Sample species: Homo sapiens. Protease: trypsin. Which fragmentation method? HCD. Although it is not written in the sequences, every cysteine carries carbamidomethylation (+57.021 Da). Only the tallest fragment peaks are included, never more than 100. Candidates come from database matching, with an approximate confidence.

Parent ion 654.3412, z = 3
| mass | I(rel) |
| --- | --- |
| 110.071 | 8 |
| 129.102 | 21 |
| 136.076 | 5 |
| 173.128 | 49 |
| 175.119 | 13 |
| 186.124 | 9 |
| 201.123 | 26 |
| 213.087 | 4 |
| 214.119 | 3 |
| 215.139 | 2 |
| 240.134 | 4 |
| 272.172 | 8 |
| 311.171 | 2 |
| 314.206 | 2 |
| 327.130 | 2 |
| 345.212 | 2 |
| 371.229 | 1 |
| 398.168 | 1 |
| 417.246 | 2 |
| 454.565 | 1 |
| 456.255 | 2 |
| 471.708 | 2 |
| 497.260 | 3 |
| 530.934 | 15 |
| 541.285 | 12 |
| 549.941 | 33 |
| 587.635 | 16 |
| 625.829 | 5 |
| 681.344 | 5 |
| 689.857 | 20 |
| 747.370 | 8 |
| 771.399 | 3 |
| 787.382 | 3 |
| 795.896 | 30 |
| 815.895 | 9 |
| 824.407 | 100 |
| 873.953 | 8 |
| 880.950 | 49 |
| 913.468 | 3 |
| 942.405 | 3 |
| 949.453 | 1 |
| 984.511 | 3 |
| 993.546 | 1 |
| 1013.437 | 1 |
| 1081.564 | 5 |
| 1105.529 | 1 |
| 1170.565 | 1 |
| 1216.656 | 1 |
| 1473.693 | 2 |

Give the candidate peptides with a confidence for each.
{"SLIGPDQKEYQRELER": 0.99}

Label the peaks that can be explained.
m/z 824.407: y_13++
m/z 173.128: a_2
m/z 880.950: y_14++
m/z 549.941: y_13+++
m/z 795.896: y_12++
m/z 201.123: b_2
m/z 689.857: y_10++
m/z 587.635: y_14+++
m/z 175.119: y_1
m/z 815.895: y_13-NH3++
m/z 747.370: y_11++
m/z 625.829: y_9++
m/z 136.076: imm(Y)
m/z 681.344: y_10-NH3++
m/z 213.087: internal PD
m/z 497.260: y_7++
m/z 787.382: y_12-NH3++
m/z 417.246: y_3
m/z 314.206: b_3
m/z 1105.529: y_8-NH3
m/z 371.229: b_4
m/z 398.168: internal GPDQ